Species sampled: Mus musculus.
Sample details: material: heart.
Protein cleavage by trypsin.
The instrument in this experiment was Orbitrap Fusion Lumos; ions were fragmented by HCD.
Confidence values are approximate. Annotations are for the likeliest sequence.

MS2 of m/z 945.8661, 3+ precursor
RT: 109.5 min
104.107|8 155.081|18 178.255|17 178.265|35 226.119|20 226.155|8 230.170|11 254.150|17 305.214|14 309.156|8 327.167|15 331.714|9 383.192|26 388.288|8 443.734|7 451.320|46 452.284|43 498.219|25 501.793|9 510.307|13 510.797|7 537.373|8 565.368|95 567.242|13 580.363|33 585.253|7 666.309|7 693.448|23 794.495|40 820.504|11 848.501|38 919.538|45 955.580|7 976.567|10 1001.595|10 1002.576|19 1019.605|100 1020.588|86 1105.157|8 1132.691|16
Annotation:
  451.320 y(1) +K[+304.2071]
  580.363 y(2) +E
  693.448 y(3) +L
  794.495 y(4) +T
  1019.605 y(6) +PQ
  510.307 y(6)++
  1132.691 y(7) +L
  452.284 b(1) +[+304.2071]-F
  565.368 b(2) +L
  848.501 b(4) +PW
  919.538 b(5) +A
  1020.588 b(6) +T
  1001.595 y(6)-H2O
  501.793 y(6)-NH3++
  1002.576 b(6)-H2O
  537.373 a(2)
  820.504 a(4)
  155.081 internal PG
  226.119 internal PQ
  254.150 internal PGV
  309.156 internal PQT-H2O
  327.167 internal PQT
  383.192 internal PGVE
  498.219 internal PGVED
  585.253 internal PGVEDS
  305.214 tag ion
Shortlist:
  [+304.2071]-FLPWATPGVEDSVLPQTLEK[+304.2071], very strong
Formula: C120[13C]14H209N25[15N]4O37 | Calculated monoisotopic mass: 2834.5715 Da | Matched intensity: 84% | Bonds covered: 11 of 19 | Protein match: Striated muscle-specific serine/threonine-protein kinase (Speg, Q62407)